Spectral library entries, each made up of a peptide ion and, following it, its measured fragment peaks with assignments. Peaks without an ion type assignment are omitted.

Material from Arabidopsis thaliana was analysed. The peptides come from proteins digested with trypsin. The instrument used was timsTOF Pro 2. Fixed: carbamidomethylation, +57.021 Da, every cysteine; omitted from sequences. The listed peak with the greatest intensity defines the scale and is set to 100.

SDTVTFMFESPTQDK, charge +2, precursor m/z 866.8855
- 372.191=6 "y3-H2O"
- 373.169=8 "y3-NH3"
- 555.224=5 "internal-FMFE"
- 571.274=4 "y5-NH3"
- 588.298=63 "y5"
- 675.331=72 "y6"
- 786.367=6 "y7-H2O"
- 804.371=64 "y7"
- 951.439=100 "y8"
- 1064.467=6 "y9-H2O"
- 1082.481=80 "y9"
- 1229.553=7 "y10"
- 1330.599=63 "y11"
Estimated probability: 0.99

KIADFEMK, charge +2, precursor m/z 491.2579
- 278.152=3 "y2"
- 300.158=3 "internal-IAD"
- 389.186=7 "y3-H2O"
- 392.148=3 "internal-DFE"
- 411.228=2 "b4-NH3"
- 463.185=3 "internal-ADFE"
- 547.327=3 "a5"
- 554.266=6 "y4"
- 575.329=2 "b5"
- 676.370=4 "a6"
- 687.335=7 "b6-NH3"
- 704.355=12 "b6"
- 740.328=81 "y6"
- 835.403=4 "b7"
- 853.409=32 "y7"
- 981.509=100 "precursor"
Estimated probability: 0.99

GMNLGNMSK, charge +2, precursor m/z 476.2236
- 303.116=18 "b3"
- 382.190=18 "y7²⁺"
- 467.222=16 "precursor-H2O²⁺"
- 536.249=92 "y5"
- 649.329=39 "y6"
- 718.301=6 "b7"
- 746.352=25 "y7-NH3"
- 763.375=100 "y7"
Estimated probability: 0.98